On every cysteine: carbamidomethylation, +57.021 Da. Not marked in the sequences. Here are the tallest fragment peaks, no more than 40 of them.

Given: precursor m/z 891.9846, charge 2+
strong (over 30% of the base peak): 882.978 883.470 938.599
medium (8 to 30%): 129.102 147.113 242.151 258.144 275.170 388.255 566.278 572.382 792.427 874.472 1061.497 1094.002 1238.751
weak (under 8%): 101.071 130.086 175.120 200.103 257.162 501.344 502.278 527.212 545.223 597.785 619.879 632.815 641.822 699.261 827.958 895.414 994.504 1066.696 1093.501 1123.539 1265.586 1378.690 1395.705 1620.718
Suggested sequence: QATEDGDKPGLVAILQK
Conf.: confident, 99%
Mods: none
Calculated monoisotopic mass: 1781.9523 Da
Mass error: +1.3 ppm
Intensity explained: 84%
Bonds covered: 10 of 16
Residues the ladder does not order: T3-D5, G6-D7, P9-V12
Annotated peaks: y1 at 147.113; y2 at 275.170; y3 at 388.255; y4 at 501.344; y5 at 572.382; y9 at 938.599; y10 at 1066.696; y12 at 1238.751; y12 2+ at 619.879; y15 2+ at 792.427; y16 2+ at 827.958; b2 at 200.103; b5 at 545.223; b13 2+ at 641.822; b14 at 1395.705; y1-H2O at 129.102; y1-NH3 at 130.086; y2-H2O at 257.162; y2-NH3 at 258.144; b5-H2O at 527.212; b7-H2O at 699.261; b12-NH3 2+ at 597.785; b13-NH3 at 1265.586; b13-H2O 2+ at 632.815; b14-NH3 at 1378.690; a1 at 101.071; precursor-H2O 2+ at 882.978; precursor-NH3 2+ at 883.470; int LQ at 242.151

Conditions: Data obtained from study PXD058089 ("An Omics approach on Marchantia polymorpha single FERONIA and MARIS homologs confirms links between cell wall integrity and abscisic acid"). Biological source: Marchantia polymorpha. Sample details: run type: fraction series; material: thallus with rhizoids; pooled conditions: Tak-1, Tak-2, Mpfer-1, Mpmri-1; extract: strong cation exchange fractionation; fraction: SCX fraction 6. The digesting enzyme was trypsin. Which instrument and fragmentation? Q Exactive Plus and HCD.